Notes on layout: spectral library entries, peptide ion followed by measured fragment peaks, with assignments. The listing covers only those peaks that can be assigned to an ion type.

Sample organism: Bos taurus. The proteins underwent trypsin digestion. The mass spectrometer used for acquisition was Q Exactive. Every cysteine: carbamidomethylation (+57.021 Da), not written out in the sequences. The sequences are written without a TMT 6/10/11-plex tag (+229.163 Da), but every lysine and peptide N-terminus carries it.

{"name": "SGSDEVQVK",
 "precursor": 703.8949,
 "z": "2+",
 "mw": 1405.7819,
 "mz_values": [101.071, 102.055, 230.170, 289.207, 317.202, 359.249, 374.223, 376.275, 433.259, 461.254, 475.343, 576.281, 586.375, 603.403, 694.893, 776.396, 804.391, 813.502, 831.515, 904.452, 932.452, 946.530, 1003.524, 1031.520, 1090.592],
 "intensity_values": [4, 2, 100, 8, 10, 2, 6, 47, 4, 6, 19, 42, 4, 17, 12, 8, 19, 2, 16, 5, 26, 3, 3, 14, 6],
 "label": ["Imm-Q", "Imm-E", "intact tag", "a1", "b1", "y1-NH3", "b2", "y1", "a3", "b3", "y2", "b4", "y3-NH3", "y3", "prec-H2O 2+", "a6", "b6", "y5-H2O", "y5", "a7", "b7", "y6", "a8", "b8", "y8"]}
Assignment confidence: high

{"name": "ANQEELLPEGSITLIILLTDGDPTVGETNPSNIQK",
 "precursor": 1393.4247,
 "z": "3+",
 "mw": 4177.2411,
 "mz_values": [101.071, 230.170, 258.144, 281.125, 284.125, 299.136, 328.223, 371.158, 376.276, 484.239, 504.335, 543.310, 585.288, 617.421, 672.348, 731.465, 801.392, 818.483, 886.485, 914.478, 915.549, 999.562, 1012.558, 1027.563, 1130.639, 1253.643, 1310.659, 1316.703, 1510.783, 1613.865],
 "intensity_values": [3, 31, 3, 3, 10, 2, 3, 8, 21, 4, 20, 3, 7, 8, 4, 5, 15, 3, 3, 29, 31, 4, 3, 100, 7, 4, 3, 20, 2, 12],
 "label": ["Imm-Q", "intact tag", "internal GSI", "internal NPS-H2O", "internal PEG", "internal NPS", "internal ITL", "internal PEGS", "y1", "internal PEGSI", "y2", "b3", "internal PEGSIT", "y3", "b4", "y4", "b5", "y5", "a6", "b6", "y6", "a7", "y7-NH3", "b7", "y8", "b9", "b10", "y10", "b12", "y13"]}
Assignment confidence: very high